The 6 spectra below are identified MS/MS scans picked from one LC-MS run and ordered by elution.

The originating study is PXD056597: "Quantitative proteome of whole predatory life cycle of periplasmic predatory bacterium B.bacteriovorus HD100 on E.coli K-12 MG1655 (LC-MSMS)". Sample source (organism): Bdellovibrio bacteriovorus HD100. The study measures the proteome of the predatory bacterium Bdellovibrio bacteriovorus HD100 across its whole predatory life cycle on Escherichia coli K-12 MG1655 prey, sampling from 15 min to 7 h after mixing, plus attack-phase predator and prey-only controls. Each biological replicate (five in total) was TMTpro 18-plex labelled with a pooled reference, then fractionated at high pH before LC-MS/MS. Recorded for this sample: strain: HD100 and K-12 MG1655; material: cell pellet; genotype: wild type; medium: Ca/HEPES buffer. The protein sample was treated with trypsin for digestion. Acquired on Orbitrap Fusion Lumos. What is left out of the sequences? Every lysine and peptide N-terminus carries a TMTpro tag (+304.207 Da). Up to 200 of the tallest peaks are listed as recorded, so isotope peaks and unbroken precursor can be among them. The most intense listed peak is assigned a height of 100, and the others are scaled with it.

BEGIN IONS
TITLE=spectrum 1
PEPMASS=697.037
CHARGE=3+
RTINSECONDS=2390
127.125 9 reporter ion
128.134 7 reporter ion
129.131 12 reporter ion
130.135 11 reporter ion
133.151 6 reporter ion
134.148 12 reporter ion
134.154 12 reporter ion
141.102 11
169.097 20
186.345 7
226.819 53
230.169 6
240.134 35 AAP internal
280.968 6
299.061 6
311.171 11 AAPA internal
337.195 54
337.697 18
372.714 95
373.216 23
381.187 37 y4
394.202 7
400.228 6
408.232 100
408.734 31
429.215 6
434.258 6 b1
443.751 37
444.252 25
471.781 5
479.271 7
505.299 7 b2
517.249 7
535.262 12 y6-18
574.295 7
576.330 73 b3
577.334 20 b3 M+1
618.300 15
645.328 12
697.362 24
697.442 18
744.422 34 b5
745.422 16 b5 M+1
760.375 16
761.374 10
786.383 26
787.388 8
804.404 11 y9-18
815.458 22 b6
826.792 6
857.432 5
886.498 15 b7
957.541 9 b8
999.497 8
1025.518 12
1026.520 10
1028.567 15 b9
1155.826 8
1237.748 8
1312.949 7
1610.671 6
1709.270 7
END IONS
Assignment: EAAPAAAAAPAAPATTAPAGH, 90%

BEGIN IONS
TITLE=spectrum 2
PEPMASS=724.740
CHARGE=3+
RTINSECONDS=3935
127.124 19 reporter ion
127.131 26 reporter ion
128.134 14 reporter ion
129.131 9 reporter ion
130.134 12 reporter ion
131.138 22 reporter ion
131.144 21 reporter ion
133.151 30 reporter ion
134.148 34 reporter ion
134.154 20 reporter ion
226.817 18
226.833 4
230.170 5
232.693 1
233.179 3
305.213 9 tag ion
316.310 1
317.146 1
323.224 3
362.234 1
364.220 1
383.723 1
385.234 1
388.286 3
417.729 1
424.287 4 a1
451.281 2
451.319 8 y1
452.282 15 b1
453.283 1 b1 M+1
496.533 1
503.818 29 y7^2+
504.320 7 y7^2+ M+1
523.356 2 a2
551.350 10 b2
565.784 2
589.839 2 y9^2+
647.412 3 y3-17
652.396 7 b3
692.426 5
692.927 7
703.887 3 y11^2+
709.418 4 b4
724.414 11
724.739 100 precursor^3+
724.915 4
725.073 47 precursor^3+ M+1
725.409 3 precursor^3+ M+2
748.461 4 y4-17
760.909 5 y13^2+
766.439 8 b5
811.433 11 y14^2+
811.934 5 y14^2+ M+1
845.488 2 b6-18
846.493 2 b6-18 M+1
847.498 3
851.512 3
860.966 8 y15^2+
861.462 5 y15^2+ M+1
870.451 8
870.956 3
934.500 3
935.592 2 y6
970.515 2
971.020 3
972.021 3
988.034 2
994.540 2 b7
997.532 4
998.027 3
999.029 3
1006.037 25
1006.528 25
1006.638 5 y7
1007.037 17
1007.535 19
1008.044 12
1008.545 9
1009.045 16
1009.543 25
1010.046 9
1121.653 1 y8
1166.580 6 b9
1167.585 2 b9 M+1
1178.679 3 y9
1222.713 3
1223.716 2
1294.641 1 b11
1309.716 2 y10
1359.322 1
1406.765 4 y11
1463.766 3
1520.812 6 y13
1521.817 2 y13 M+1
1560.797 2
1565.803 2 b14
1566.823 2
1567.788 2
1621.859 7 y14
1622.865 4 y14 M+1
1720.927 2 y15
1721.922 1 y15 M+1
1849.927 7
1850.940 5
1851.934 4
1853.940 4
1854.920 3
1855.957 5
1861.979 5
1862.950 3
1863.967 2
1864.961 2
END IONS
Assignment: FVTGGPMGDAGLTGRK, 99%

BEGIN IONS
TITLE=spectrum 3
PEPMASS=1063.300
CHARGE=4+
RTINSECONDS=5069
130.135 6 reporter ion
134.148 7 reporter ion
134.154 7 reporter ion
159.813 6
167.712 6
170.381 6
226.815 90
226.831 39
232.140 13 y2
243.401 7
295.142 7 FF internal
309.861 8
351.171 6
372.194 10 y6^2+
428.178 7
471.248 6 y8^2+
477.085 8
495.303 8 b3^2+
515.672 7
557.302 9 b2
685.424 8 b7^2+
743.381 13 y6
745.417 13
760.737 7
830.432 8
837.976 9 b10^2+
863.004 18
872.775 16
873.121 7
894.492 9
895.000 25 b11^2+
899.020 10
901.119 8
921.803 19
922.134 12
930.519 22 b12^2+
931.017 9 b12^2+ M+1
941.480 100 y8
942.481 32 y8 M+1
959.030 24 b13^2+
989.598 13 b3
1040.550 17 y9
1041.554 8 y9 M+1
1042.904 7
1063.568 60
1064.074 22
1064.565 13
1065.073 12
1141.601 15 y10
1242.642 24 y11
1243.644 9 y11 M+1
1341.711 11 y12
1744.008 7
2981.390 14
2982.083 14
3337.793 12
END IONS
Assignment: HDKPGILSM[+15.9949]ANAGPNTNGSQFFVTTVPTPWLDGR, 90%

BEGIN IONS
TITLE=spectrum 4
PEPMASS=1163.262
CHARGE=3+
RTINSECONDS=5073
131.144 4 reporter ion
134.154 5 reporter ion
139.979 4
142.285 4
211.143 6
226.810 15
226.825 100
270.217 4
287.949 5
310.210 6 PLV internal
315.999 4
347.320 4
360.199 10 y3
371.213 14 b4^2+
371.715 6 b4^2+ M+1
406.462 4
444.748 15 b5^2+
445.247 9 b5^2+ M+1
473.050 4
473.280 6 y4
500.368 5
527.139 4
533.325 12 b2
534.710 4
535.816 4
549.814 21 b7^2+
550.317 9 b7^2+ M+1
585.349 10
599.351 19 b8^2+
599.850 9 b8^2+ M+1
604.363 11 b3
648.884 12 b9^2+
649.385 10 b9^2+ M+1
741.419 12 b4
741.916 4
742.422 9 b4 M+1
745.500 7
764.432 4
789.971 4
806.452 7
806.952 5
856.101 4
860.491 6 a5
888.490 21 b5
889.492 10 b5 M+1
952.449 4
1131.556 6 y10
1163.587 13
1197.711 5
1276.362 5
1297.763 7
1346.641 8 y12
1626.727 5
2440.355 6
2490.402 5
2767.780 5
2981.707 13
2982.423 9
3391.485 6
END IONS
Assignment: LDAHFPLVVWQTGSGTQTNMNANEVIANR, 90%

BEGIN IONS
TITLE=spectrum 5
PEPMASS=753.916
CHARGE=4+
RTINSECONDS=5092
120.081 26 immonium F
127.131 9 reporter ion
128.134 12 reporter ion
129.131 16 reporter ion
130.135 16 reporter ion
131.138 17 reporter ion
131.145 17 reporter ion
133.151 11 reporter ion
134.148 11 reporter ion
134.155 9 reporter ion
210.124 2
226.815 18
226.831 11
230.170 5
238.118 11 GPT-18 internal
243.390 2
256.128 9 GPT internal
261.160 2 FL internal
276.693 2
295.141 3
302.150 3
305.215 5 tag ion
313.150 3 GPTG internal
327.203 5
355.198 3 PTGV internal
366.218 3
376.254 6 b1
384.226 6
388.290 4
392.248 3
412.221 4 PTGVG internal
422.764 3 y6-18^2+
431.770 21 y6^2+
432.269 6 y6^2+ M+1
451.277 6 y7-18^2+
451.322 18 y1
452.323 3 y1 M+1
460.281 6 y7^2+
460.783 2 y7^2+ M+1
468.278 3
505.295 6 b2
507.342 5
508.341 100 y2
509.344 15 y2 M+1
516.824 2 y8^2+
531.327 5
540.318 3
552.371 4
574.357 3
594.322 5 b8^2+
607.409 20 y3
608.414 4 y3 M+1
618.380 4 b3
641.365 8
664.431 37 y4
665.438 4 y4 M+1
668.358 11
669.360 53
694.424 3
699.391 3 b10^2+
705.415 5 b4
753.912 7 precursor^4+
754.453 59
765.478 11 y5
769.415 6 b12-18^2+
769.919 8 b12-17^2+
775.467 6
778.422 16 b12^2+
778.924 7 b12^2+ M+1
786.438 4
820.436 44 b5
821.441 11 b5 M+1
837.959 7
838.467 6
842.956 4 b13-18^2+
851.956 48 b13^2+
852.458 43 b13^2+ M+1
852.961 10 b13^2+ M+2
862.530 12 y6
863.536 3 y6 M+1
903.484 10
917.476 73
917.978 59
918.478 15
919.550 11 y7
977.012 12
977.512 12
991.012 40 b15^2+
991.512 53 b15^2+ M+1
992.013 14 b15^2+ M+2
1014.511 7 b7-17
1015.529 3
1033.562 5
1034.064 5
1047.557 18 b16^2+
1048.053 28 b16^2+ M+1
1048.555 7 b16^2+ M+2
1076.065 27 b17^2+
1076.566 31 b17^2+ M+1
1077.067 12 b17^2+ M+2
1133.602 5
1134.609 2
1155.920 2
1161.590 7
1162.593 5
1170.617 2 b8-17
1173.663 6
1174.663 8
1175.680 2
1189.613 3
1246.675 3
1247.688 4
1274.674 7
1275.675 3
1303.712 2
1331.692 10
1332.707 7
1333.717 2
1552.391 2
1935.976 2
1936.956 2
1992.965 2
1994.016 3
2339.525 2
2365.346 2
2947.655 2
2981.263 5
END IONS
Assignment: AEISDPNRPIGTFMFLGPTGVGK, 99%

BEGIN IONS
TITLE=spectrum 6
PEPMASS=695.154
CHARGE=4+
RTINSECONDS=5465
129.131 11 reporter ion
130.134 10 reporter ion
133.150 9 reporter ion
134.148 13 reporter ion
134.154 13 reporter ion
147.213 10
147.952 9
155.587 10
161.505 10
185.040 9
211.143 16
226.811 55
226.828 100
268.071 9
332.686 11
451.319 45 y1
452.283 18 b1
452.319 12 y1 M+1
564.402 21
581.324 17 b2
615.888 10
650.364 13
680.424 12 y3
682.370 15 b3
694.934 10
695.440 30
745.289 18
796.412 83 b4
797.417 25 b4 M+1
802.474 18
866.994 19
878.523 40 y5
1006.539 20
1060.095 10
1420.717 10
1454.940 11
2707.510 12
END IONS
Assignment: FETNPLPLLQESILPTTQK, 90%